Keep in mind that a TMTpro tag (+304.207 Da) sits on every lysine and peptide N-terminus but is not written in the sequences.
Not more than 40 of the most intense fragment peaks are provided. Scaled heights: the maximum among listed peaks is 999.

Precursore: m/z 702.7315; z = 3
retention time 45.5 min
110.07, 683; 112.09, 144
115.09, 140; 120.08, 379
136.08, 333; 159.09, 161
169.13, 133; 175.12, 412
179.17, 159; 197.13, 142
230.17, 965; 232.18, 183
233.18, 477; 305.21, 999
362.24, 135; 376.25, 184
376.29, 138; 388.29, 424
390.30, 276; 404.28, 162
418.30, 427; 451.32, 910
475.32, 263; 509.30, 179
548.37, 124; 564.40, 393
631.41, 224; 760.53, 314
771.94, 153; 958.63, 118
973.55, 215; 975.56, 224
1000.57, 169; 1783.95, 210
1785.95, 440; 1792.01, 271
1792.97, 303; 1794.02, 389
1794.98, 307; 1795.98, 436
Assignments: y1 +K at 451.32 | b1 +G at 362.24 | Imm-F at 120.08 | Imm-Y at 136.08 | tag ion at 305.21
Interpretation: GYGFAEYMKK - uncertain
Measured neutral mass: 2105.173 Da

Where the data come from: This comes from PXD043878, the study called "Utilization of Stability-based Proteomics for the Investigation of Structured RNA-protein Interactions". The analysed material came from Homo sapiens. Conditions of this sample: strain: LNCaP; material: nuclear lysate. Peptides were generated by digestion with trypsin. The instrument was Orbitrap Exploris 480, and the fragmentation method was HCD.